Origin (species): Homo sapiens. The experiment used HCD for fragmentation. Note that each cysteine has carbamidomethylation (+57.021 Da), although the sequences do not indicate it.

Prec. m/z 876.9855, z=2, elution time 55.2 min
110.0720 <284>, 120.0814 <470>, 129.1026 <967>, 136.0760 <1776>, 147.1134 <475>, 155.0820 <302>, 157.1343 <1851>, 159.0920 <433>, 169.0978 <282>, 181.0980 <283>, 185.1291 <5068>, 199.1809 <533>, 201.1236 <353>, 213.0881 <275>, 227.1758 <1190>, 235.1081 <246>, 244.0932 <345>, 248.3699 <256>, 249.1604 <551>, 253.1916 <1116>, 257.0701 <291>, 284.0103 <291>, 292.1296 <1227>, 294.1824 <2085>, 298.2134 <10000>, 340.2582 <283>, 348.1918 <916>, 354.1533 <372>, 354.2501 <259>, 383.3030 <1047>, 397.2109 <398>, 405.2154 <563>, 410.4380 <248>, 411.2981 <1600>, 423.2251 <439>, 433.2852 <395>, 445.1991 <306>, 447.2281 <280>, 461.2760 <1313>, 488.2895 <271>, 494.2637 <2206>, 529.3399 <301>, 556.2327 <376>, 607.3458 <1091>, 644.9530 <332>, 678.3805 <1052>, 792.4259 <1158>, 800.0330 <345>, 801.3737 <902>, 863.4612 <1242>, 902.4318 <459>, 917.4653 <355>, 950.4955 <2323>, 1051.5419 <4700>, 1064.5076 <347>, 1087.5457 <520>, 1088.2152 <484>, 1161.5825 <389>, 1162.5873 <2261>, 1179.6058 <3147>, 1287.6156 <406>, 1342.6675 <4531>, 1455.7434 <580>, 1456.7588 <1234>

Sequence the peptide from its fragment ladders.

Given a precursor m/z of 876.9855 and a charge of 2+, the neutral mass equals 1751.956 Da.

y series, read from the C-terminus, beginning at water plus a proton (19.018):
y1 147.1134: +128.0956 = K
y2 294.1824: +147.0690 = F
y3 423.2251: +129.0427 = E
y4 494.2637: +71.0386 = A
y5 607.3458: +113.0821 = L/I
y6 678.3805: +71.0347 = A
y7 792.4259: +114.0454 = N
y8 863.4612: +71.0353 = A
y9 950.4955: +87.0343 = S
y10 1051.5419: +101.0464 = T
y11 1179.6058: +128.0639 = Q
y12 1342.6675: +163.0617 = Y
y13 1455.7434: +113.0759 = L/I
The whole peptide (MH+) lies 297.22 above the last y ion, matching a gap, not read here

Reading from the N-terminal end, the b series starts at a proton (1.007):
b2 185.1291: +184.1218 = a gap that could be A + L/I
b3 298.2134: +113.0843 = L/I
b4 411.2981: +113.0847 = L/I

That gives [gap 184.1218]LLYQTSANALAEFK; these steps do not settle the rest. L is written for L/I.

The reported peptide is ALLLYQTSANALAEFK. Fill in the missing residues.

184.1218 = AL (calculated 184.121)
Its calculated mass is 1751.946 Da, and the precursor gives 1751.956.

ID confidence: 0.99
Interpreted peaks:
| m/z | ion |
|---|---|
| 147.1134 | y1 |
| 294.1824 | y2 |
| 423.2251 | y3 |
| 494.2637 | y4 |
| 607.3458 | y5 |
| 678.3805 | y6 |
| 792.4259 | y7 |
| 863.4612 | y8 |
| 950.4955 | y9 |
| 1051.5419 | y10 |
| 1179.6058 | y11 |
| 1342.6675 | y12 |
| 1455.7434 | y13 |
| 185.1291 | b2 |
| 298.2134 | b3 |
| 411.2981 | b4 |
| 129.1026 | y1-H2O |
| 405.2154 | y3-H2O |
| 1161.5825 | y11-H2O |
| 1162.5873 | y11-NH3 |
| 157.1343 | a2 |
| 383.3030 | a4 |
| 199.1809 | internal LL-CO |
| 227.1758 | internal LL |
| 292.1296 | internal YQ |
| 340.2582 | internal LLL |
| 120.0814 | immonium F |
| 136.0760 | immonium Y |